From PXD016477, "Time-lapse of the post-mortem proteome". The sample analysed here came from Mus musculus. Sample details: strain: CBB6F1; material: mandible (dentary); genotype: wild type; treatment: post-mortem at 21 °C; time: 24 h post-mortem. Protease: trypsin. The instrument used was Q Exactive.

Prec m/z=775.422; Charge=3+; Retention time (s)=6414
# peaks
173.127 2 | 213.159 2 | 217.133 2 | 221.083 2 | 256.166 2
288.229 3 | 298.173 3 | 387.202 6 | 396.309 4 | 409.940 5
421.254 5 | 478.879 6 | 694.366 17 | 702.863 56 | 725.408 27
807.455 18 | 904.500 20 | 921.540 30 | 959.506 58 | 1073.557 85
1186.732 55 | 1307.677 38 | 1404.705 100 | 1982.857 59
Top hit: SLWLHGLLPPHNSFPWIGPR, strong, 90%
Calculated mass: 2323.2378 Da | Explained intensity: 68% | Backbone bonds with an ion: 8 of 19 | Protein match: Ameloblastin (Ambn, O55189) | Protein positions: 78-97 | Measured neutral mass: 2323.244 Da | Stretches of unproven order: S1-W3, L4-G6, P10-H11, S13-F14, P15-R20
Marked peaks:
173.127,a2
387.202,b3
421.254,internal LHGL
694.366,b6
702.863,y12^2+
725.408,y6
807.455,b7
959.506,y8
1073.557,y9
1307.677,y11
1404.705,y12